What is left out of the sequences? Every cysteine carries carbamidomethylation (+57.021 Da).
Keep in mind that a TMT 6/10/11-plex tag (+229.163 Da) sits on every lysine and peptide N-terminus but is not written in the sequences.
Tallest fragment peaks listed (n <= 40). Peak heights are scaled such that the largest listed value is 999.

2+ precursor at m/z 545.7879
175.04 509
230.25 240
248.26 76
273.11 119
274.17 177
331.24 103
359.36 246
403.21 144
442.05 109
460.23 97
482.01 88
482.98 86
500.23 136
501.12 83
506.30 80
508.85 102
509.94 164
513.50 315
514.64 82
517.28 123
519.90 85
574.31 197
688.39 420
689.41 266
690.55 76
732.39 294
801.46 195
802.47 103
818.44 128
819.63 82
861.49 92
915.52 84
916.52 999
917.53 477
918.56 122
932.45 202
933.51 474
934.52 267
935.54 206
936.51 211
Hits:
1. ETNNLDR [0.99]
PTMs: only the fixed ones | Chemical formula: C41[13C]4H76N13[15N]O17 | Mass error: -0.5 ppm | Stretches of unproven order: none
What each peak is:
175.04	y(1)
273.11	y(2)-NH3
331.24	a(1)
359.36	b(1)
403.21	y(3)
460.23	b(2)
500.23	y(4)-NH3
517.28	y(4)
574.31	b(3)
688.39	b(4)
732.39	y(6)
801.46	b(5)
802.47	b(5) iso1
916.52	b(6)
917.53	b(6) iso1

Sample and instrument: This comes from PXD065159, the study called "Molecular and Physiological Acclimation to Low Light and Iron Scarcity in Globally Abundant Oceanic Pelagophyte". The biological source of the sample is Pelagomonas calceolata. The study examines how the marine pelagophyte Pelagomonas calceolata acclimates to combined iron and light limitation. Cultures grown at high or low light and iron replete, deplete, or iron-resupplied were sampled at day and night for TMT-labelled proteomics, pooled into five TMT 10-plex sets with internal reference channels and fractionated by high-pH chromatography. Sample conditions: strain: CCMP1756; material: cells; medium: Aquil synthetic seawater; mixed conditions: iron replete, deplete and resupply at high and low light, day and night, plus pooled reference; fraction: 4. The protease used was trypsin. The mass spectrometer used was LTQ Orbitrap Velos, with CID as the fragmentation method. Fragments were measured at unit resolution, so match them within 0.5 m/z.